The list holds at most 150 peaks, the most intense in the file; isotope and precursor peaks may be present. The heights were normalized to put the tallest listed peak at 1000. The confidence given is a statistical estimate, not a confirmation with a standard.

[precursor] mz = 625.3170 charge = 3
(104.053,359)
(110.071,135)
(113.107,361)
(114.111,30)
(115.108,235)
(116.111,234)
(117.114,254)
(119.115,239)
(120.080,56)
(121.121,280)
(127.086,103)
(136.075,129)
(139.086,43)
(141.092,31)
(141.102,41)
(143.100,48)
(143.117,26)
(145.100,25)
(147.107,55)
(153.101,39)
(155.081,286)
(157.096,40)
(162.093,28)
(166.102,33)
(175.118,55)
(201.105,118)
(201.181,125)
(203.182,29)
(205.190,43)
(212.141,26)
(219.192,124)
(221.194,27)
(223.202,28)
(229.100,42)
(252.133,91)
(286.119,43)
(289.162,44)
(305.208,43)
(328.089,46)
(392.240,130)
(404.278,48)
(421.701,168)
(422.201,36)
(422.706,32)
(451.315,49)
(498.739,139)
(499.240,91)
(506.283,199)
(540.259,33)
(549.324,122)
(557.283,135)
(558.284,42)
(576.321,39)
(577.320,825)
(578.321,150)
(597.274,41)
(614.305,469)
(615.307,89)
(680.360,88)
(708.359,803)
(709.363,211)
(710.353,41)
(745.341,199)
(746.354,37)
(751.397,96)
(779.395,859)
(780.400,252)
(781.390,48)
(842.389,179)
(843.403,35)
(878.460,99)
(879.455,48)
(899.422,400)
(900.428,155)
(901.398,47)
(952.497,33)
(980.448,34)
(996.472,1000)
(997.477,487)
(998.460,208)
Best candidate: [+304.2054]-SGGAMAVPGPMGPMGPR
Conf.: 0.99
PTMs: an iTRAQ 8-plex tag on the N-terminus
Chemical formula: C72[13C]7H132N23[15N]O22S3
Matched intensity: 84%
Cleavages seen: 12 of 16
From protein: Collagen type I alpha 1 (COLlA1, E2GK07)
Location: 156-172
Organism: Ctenopharyngodon idella
Observed mass: 1872.929 Da
Residues whose order the peaks leave open: P13-P16
Interpreted peaks: 104.053 Imm-M, 113.107 reporter ion, 114.111 reporter ion, 115.108 reporter ion, 116.111 reporter ion, 117.114 reporter ion, 119.115 reporter ion, 121.121 reporter ion, 127.086 int PG-CO, 155.081 int PG, 175.118 y1, 201.105 int PM-CO, 229.100 int PM, 252.133 int PGP, 286.119 int GPM, 305.208 cleaved tag, 392.240 b1, 421.701 y8^2+, 422.201 y8^2+ isotope, 422.706 y8^2+ 2nd isotope, 498.739 y10^2+, 499.240 y10^2+ isotope, 506.283 b3, 540.259 y5-NH3, 549.324 a4, 557.283 y5, 558.284 y5 isotope, 577.320 b4, 578.321 b4 isotope, 597.274 y6-NH3, 614.305 y6, 615.307 y6 isotope, 680.360 a5, 708.359 b5, 709.363 b5 isotope, 745.341 y7, 751.397 a6, 779.395 b6, 780.400 b6 isotope, 842.389 y8, 878.460 b7, 899.422 y9, 900.428 y9 isotope, 996.472 y10, 997.477 y10 isotope

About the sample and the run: Protein digestion was performed with trypsin. The peptides were measured on Q Exactive.